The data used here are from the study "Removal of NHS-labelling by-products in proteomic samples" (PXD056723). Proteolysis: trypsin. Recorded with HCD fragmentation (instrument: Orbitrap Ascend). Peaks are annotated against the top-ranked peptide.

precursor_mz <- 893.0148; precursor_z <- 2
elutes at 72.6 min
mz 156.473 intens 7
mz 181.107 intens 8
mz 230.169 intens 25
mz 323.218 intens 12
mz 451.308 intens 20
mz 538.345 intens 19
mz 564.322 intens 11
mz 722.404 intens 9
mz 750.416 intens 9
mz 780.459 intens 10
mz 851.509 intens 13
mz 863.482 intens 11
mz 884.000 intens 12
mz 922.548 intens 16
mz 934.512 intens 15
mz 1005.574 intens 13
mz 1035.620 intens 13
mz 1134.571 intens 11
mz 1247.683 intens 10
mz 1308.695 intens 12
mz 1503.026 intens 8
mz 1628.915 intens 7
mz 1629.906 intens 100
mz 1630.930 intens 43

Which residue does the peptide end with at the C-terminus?
That is lysine (K).

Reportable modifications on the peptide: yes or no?
Reportable modification: yes; a TMTpro tag on the N-terminus and a TMTpro tag on K11.

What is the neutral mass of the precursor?
1784.015 Da, from (m/z − 1.00728) × 2.

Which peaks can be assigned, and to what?
451.308  y1 +K[+304.2071]
538.345  y2 +S
780.459  y4 +EL
851.509  y5 +A
922.548  y6 +A
1035.620  y7 +L
564.322  b3 +[+304.2071]-TAS
750.416  b4 +W
863.482  b5 +L
934.512  b6 +A
1005.574  b7 +A
1247.683  b9 +EL
722.404  a4
884.000  precursor-18^2

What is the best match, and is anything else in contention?
[+304.2071]-TASWLAAELSK[+304.2071] - near certain, 99%

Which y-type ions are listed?
y1, y2, y4, y5, y6 and y7.